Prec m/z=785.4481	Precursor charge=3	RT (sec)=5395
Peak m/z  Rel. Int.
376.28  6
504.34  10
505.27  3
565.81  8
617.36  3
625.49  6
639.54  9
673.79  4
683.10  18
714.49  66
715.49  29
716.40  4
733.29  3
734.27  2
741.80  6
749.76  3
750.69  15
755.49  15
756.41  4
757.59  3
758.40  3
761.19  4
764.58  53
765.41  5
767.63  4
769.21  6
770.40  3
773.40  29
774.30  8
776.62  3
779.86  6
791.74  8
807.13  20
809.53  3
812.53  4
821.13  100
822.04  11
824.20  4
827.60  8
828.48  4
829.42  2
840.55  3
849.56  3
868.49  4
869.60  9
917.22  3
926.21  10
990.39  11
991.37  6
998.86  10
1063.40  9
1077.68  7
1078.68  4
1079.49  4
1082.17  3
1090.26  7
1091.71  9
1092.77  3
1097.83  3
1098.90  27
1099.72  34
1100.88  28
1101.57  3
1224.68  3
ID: (tmt)-EGNQDK(tmt)FSYLPIQK(tmt)
P(correct): 0.99
Modifications: a TMT 6/10/11-plex tag on the N-terminus, a TMT 6/10/11-plex tag on K6 and a TMT 6/10/11-plex tag on K14 | Formula: C99[13C]12H175N22[15N]3O30 | Monoisotopic mass: 2353.3250 Da | Matched intensity: 60% | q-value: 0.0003 | Measured neutral mass: 2353.322 Da
Ions assigned: y1 at 376.28 | y2 at 504.34 | y3 at 617.36 | y4 at 714.49 | y5 at 827.60 | y7 at 1077.68 | y8 at 1224.68 | y9²⁺ at 791.74 | y13²⁺ at 998.86 | b5 at 773.40 | b6²⁺ at 565.81 | b7²⁺ at 639.54 | b8²⁺ at 683.10 | b9²⁺ at 764.58 | b10²⁺ at 821.13 | b11²⁺ at 869.60 | b12²⁺ at 926.21 | y5-H2O at 809.53 | b9-H2O²⁺ or b5-H2O at 755.49 | y2 iso1 at 505.27 | y4 iso1 at 715.49 | b5 iso1 at 774.30 | y5 iso1 at 828.48 | y7 iso1 at 1078.68

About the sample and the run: The sample derives from Homo sapiens. Sample conditions: fraction: 18. Enzymatic digestion was performed using trypsin. Data were collected with CID fragmentation on Orbitrap Fusion Lumos. MS2 resolution: low (0.5 m/z tolerance).